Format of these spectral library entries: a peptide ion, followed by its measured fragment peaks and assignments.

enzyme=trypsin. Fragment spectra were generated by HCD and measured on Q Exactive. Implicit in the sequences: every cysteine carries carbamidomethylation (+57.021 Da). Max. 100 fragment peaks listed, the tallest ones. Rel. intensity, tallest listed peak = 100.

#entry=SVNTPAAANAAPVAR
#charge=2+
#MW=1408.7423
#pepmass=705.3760
   peak_mz        int        Ion
--------------------------------
   101.071         12
   102.055          4
   112.063          5
   120.081         15
   129.102         20
   130.050          5
   136.076          5
   141.102          3
   143.118          2
   147.076          7
   147.113          5
   156.076          2
   159.112         35        a2+
   169.097          2    b2-H2O+
   170.093          5
   171.076          7
   175.118         17        y1+
   186.124          5 internal-VN-CO
   187.107         34        b2+
   188.101         10 internal-NT-CO
   198.087          6 internal-NT-H2O
   199.180          4
   200.138          3
   213.088          2
   214.119          6 internal-VN
   216.097         25 internal-NT
   226.082          2
   231.098          6
   240.134          3 internal-PAA
   243.109          5
   244.093          5
   244.165          5
   253.167          5
   267.148          8
   270.192          4
   285.120          2
   286.177          6
   301.149         17        b3+
   303.131          2
   311.171          2 internal-PAAA
   325.150          2
   328.149         17
   343.162          4
   357.177          5
   374.211          2
   384.188          7    b4-H2O+
   389.252          4
   402.197         18        b4+
   423.257          3
   442.274         18        y4+
   455.265          2
   476.216          2
   489.203          5
   504.781         48      y11++
   513.316          9        y5+
   536.339         13
   545.254          2
   547.320          2
   553.308         10
   554.257          2
   555.304          8      y12++
   556.318          9
   584.346          7        y6+
   595.306          2
   597.381          5
   601.316          5
   603.320         17  y13-H2O++
   612.301         10
   623.301         10
   625.300         12
   652.330          2
   653.296         10
   661.377          5
   687.319          6
   688.349         10
   694.352          5    b8-H2O+
   696.368          9    p-H2O++
   697.333          2
   698.393         12        y7+
   717.411          9
   765.318          3
   769.431         19        y8+
   781.378         12
   813.455          5
   818.434          2
   826.369          2
   840.468         15        y9+
   856.408          6
   882.430         16
   907.335          5
   911.501          9       y10+
   977.395          4
  1008.380          7
  1008.554        100       y11+
  1010.515          9
  1071.673          2
  1109.600          7       y12+
  1124.524          9
  1223.648          8       y13+
  1224.633          3
Match confidence: almost certain

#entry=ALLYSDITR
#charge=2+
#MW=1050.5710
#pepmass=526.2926
   peak_mz        int        Ion
--------------------------------
    83.814          1
    83.819          5
    86.097         94    imm L/I
    86.101          1
    96.384          3
    96.771          1
    96.777          1
   136.075         14      imm Y
   157.133         80        a2+
   175.118          7        y1+
   185.128         79        b2+
   185.140          1
   199.180          5 internal-LL-CO
   227.174          3 internal-LL
   249.158         23 internal-LY-CO
   253.190          6
   259.139          3    y2-NH3+
   276.165          3        y2+
   277.154          7 internal-LY
   298.211         19        b3+
   372.221          1    y3-NH3+
   377.689          2       y6++
   389.249         15        y3+
   390.246          2
   425.225          4   y7-H2O++
   434.229          1       y7++
   495.761          1
   504.274          9        y4+
   505.271          1
   591.306         63        y5+
   736.354          3    y6-H2O+
   737.345          2    y6-NH3+
   754.369        100        y6+
   867.452         69        y7+
   868.299          1
   937.461          1
Match confidence: almost certain